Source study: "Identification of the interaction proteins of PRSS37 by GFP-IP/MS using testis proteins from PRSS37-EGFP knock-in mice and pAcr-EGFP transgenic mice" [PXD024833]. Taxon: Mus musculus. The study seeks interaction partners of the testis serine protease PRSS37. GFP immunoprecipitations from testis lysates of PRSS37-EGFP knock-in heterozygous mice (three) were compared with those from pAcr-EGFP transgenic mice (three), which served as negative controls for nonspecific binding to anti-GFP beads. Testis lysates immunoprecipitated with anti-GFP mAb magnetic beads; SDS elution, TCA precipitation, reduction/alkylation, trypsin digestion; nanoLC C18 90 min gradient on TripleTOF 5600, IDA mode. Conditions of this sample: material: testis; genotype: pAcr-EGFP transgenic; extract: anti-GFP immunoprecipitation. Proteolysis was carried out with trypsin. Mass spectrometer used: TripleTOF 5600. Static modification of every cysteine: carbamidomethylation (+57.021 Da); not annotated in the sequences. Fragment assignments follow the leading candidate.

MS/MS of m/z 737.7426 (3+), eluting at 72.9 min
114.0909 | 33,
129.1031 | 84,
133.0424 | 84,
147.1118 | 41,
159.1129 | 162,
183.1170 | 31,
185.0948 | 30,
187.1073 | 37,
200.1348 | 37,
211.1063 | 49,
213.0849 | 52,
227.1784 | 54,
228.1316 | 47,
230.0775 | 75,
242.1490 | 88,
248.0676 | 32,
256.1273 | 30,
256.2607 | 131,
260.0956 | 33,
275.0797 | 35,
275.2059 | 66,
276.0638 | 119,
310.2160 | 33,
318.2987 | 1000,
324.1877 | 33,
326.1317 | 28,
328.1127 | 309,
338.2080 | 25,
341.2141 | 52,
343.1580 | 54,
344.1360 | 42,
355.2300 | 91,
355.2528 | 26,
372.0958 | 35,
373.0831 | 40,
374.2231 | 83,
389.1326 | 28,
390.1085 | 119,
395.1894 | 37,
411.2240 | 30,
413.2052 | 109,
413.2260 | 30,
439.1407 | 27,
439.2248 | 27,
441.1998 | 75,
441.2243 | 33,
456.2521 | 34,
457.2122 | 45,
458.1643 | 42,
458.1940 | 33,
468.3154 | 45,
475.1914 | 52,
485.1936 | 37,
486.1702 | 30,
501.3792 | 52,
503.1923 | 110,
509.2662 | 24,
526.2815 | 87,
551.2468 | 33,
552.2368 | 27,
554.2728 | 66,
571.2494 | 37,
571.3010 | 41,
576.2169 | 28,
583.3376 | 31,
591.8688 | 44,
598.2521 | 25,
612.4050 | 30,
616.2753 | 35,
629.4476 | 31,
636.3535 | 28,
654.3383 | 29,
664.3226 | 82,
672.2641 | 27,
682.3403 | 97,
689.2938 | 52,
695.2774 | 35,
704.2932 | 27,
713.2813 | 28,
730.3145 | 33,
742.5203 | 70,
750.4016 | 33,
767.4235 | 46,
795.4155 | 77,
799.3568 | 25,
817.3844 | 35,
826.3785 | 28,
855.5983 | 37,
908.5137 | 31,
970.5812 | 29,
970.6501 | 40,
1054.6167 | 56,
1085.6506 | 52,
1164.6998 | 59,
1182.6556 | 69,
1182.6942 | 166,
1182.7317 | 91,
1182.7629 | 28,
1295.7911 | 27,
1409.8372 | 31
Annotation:
mz,ion
129.1031,y(1)-H2O
133.0424,Imm-C(cam)
147.1118,y(1)
159.1129,a(2)
187.1073,b(2)
275.2059,y(2)
501.3792,y(4)
576.2169,b(5)
583.3376,y(10)-NH3^2
591.8688,y(10)^2
612.4050,y(5)-NH3
672.2641,b(6)-NH3
689.2938,b(6)
742.5203,y(6)
855.5983,y(7)
1085.6506,y(9)
1164.6998,y(10)-H2O
1182.6942,y(10)
1295.7911,y(11)
1409.8372,y(12)
Peptide matches:
1. SVCDNLLNIPDDILQLLKK | high
Formula: C97H167N25O31S
Precursor mass error: +3.6 ppm
Explained intensity: 19%
Cleavages seen: 12 of 18
Species: Mus musculus
Neutral mass: 2210.206 Da
Residues whose order the peaks leave open: S1-V2, C3-N5, L14-Q15